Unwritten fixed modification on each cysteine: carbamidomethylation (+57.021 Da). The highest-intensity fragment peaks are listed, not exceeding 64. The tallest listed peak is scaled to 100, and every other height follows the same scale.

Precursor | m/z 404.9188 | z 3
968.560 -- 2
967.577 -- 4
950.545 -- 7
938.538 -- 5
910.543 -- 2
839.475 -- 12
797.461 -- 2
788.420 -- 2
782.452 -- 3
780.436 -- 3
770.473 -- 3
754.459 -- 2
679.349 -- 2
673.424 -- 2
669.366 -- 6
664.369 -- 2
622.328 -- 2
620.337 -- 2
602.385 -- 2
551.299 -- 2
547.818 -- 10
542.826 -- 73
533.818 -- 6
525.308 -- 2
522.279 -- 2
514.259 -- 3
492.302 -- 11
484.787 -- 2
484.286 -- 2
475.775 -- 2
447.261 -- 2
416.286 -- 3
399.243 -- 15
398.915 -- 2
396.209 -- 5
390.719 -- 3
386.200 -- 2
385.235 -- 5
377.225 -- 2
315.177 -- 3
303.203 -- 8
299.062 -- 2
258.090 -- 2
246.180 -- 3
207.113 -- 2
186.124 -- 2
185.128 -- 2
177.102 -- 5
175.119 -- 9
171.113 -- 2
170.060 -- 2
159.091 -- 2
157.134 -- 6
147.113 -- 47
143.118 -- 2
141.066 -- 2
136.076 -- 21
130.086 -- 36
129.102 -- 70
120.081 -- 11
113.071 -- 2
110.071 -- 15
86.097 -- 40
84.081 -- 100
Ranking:
- KTGRPSGIIGVK	0.99
Modifications: none
Molecular formula: C53H97N17O15
Calculated mass: 1211.7350 Da
Precursor error: -0.4 ppm
Intensity explained: 72%
Cleavages seen: 8 of 11
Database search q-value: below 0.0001
Order not fixed by the main ion series: G3-R4, S6-I8
Labelled peaks: immonium K-NH3 (84.081) | immonium L/I (86.097) | y1-H2O (129.102) | y1-NH3 (130.086) | internal-GI-CO (143.118) | y1 (147.113) | internal-GI (171.113) | y2 (246.180) | y3 (303.203) | internal-TGR (315.177) | y8-NH3++ (377.225) | b8-NH3++ (390.719) | p-H2O+++ (398.915) | y4 (416.286) | b9-NH3++ (447.261) | b10-NH3++ (475.775) | b10++ (484.286) | y10++ (492.302) | b11-NH3++ (525.308) | b11++ (533.818) | y11++ (542.826) | y7 (673.424) | y8 (770.473) | b8-NH3 (780.436) | b8 (797.461) | b9 (910.543) | b10-NH3 (950.545) | b10 (967.577)

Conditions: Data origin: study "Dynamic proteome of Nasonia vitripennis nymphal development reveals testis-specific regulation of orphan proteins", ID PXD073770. The specimen is from Nasonia vitripennis. Digestion of the proteins employed trypsin. The measurements were made on Q Exactive HF.